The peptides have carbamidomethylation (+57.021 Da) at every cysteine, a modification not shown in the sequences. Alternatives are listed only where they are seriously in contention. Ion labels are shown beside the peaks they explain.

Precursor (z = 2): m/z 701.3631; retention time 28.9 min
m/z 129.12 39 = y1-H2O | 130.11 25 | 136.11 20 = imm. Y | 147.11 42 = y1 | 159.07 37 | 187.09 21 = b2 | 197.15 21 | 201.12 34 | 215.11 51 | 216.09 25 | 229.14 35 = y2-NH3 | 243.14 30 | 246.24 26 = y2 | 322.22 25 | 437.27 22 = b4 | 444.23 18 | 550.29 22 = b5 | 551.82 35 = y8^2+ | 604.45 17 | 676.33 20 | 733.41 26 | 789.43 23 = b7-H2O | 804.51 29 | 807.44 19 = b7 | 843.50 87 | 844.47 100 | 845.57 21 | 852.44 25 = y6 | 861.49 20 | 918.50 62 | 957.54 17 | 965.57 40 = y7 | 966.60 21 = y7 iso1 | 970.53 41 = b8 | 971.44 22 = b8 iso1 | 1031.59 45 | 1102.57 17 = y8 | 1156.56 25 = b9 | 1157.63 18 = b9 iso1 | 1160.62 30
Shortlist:
* GELHLQEYWVK (confidence 99%)
Modifications: none; Elemental formula: C66H96N16O18; Theoretical neutral mass: 1400.7089 Da; Mass error: +2.0 ppm; Bond coverage: 8 of 10; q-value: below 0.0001; From protein: LPPG domain containing protein (Nmar_0626, A9A393); Organism: Nitrosopumilus maritimus; Neutral mass: 1400.712 Da

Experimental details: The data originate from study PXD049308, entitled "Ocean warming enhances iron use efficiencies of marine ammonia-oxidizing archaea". Sample from Nitrosopumilus maritimus SCM1. Recorded for this sample: strain: SCM1; material: whole cells; medium: trace metal clean medium with 1 mM ammonia. Protease: trypsin. The spectra were recorded on Orbitrap Fusion. MS2 resolution: low (0.5 m/z tolerance).